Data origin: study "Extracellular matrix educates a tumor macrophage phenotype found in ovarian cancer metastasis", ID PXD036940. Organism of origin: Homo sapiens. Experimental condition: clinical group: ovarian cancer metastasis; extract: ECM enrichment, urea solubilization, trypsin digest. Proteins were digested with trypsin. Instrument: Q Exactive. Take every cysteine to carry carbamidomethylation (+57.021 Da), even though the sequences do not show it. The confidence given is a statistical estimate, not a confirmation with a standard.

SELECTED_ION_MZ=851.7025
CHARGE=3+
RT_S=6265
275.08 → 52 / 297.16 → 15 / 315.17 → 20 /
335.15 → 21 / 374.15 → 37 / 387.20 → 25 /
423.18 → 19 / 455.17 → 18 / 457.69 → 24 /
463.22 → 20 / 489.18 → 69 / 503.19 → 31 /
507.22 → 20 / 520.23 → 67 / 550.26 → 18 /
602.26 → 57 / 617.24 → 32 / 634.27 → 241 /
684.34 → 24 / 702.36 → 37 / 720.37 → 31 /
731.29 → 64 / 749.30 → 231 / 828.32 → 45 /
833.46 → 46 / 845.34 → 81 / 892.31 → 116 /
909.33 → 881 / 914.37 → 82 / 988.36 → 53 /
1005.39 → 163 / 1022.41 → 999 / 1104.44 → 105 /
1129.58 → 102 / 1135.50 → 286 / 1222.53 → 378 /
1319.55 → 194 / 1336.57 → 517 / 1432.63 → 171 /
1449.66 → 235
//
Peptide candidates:
- NCVDINECVLNSLLCDNGQCR [0.99]
PTMs: only the fixed ones | Precursor error: -0.8 ppm | Explained intensity: 93% | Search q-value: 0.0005 | Protein match: Fibrillin-1 (FBN1, P35555) | Position in protein: 762-782 | Measured neutral mass: 2552.086 Da
Peaks accounted for: 275.08: b2, 297.16: internal LNS-H2O, 315.17: internal LNS, 335.15: y2, 374.15: b3, 387.20: internal LLC, 455.17: y7(2+), 489.18: b4, 503.19: internal NECV, 520.23: y4, 602.26: b5, 617.24: y5-NH3, 634.27: y5, 731.29: y6-H2O, 749.30: y6, 828.32: b7-NH3, 845.34: b7, 892.31: y7-NH3, 909.33: y7, 988.36: b8-NH3, 1005.39: b8, 1022.41: y8, 1104.44: b9, 1135.50: y9, 1222.53: y10, 1319.55: y11-NH3, 1336.57: y11, 1432.63: y12-NH3, 1449.66: y12